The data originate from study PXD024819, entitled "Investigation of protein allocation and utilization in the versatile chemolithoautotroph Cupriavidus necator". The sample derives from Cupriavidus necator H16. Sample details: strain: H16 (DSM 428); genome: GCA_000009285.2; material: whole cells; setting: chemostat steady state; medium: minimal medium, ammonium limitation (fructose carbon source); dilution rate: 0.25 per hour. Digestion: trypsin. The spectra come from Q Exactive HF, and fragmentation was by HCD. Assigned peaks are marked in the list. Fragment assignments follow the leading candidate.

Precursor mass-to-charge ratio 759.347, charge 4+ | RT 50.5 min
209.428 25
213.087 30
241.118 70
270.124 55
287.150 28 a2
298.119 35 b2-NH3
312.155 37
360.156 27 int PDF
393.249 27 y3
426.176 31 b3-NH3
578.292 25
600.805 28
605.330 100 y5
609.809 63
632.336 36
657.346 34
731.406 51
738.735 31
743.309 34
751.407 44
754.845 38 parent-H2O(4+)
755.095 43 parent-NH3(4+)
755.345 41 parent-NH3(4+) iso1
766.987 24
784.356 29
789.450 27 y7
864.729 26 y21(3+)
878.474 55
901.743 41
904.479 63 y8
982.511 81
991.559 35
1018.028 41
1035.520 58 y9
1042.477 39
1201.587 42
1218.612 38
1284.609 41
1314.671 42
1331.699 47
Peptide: QWQEIEYDNRYSHSYMDALPDFVK
Estimated confidence: 0.90
Mods: none | Molecular formula: C137H192N34O43S | Intensity explained: 33% | Bond coverage: 6 of 23 | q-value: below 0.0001 | Measured neutral mass: 3033.359 Da | Residues the ladder does not order: Q1-Q3, E4-Y15, A18-L19, P20-D21, F22-K24